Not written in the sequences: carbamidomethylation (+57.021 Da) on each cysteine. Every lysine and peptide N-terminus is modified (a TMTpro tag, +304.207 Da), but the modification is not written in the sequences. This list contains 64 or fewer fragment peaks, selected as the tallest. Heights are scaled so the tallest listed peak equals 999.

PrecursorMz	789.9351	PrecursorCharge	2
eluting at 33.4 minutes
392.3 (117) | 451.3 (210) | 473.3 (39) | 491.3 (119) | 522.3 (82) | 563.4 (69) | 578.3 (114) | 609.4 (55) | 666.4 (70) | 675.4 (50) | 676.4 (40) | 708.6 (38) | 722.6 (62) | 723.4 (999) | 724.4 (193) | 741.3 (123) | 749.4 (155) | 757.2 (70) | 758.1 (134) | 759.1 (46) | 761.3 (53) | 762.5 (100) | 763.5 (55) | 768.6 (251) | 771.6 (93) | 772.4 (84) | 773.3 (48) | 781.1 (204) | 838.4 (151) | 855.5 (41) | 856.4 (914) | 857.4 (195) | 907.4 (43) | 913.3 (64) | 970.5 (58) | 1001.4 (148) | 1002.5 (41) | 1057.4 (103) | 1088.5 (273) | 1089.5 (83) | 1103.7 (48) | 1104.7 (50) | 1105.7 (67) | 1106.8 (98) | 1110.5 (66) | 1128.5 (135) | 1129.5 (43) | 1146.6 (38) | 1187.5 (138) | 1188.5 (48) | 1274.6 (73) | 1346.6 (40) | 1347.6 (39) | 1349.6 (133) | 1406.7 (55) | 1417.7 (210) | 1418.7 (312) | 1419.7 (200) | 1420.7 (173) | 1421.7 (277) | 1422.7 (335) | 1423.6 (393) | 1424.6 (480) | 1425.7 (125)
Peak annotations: y1 451.3, y2 522.3, y3 609.4, y4 666.4, y5 723.4, y6 838.4, y7 1001.4, y8 1088.5, y9 1187.5, b1 392.3, b2 491.3, b3 578.3, b4 741.3, b5 856.4, b6 913.3, b7 970.5, b8 1057.4, b9 1128.5, b2-H2O 473.3, b9-H2O 1110.5, precursor-H2O++ 781.1, y5 13C 724.4, b5 13C 857.4, y7 13C 1002.5, y8 13C 1089.5, b9 13C 1129.5, y9 13C 1188.5
First choice: SVSYDGGSAK (high)
Formula: C56[13C]14H113N13[15N]4O23 | Share of listed intensity explained: 51% | Backbone bonds with an ion: 9 of 9 | Cleavage: one end was not made by the enzyme | Residues whose order the peaks leave open: none

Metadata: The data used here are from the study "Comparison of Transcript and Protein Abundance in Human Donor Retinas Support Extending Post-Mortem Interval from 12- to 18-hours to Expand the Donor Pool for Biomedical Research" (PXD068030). Sampled organism(s): Homo sapiens. The proteins underwent trypsin digestion. Fragmentation was carried out by CID, with Orbitrap Eclipse as the instrument. Fragment tolerance: 0.5 m/z.